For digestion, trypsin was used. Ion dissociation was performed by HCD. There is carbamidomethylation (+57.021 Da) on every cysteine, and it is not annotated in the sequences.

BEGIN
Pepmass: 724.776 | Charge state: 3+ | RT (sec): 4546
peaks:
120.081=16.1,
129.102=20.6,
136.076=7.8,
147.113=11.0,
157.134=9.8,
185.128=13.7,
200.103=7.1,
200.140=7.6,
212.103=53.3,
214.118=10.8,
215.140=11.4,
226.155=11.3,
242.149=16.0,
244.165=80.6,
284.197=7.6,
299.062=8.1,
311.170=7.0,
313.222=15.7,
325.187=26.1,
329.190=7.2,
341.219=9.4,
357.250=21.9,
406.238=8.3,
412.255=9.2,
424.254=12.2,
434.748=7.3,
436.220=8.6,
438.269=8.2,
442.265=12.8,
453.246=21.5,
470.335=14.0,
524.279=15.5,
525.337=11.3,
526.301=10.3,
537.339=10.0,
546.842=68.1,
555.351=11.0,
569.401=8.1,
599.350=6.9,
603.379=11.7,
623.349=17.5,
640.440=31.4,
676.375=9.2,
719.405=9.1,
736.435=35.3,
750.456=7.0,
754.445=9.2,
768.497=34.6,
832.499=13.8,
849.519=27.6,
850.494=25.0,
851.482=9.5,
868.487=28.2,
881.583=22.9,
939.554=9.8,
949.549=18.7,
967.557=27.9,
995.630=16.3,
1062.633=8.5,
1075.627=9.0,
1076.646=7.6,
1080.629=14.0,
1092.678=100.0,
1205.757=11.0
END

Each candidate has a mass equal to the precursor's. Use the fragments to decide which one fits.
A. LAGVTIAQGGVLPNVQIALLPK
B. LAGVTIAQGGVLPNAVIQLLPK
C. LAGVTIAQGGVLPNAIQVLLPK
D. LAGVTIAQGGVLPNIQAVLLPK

Choice D, LAGVTIAQGGVLPNIQAVLLPK. Number of matched b and y ions: 19 for A, 19 for B, 20 for C and 22 for D.

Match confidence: near certain, 99%
Peak identities: y1-H2O 129.102, y1 147.113, a2 157.134, b2 185.128, internal-AQ 200.103, internal-PN 212.103, internal-GGV 214.118, internal-TI 215.140, y2-H2O 226.155, b3 242.149, y2 244.165, internal-AVL 284.197, a4 313.222, internal-LPN 325.187, b4 341.219, y3 357.250, internal-IQAV 412.255, b5-H2O 424.254, internal-LPNI 438.269, b5 442.265, internal-PNIQ 453.246, y4 470.335, internal-PNIQA 524.279, b6-H2O 537.339, y10++ 546.842, b6 555.351, y5 569.401, y11++ 603.379, internal-PNIQAV 623.349, y6 640.440, b8-H2O 736.435, b8 754.445, y7 768.497, b10 868.487, y8 881.583, b11-H2O 949.549, b11 967.557, y9 995.630, b12-H2O 1062.633, b12 1080.629, y10 1092.678, y11 1205.757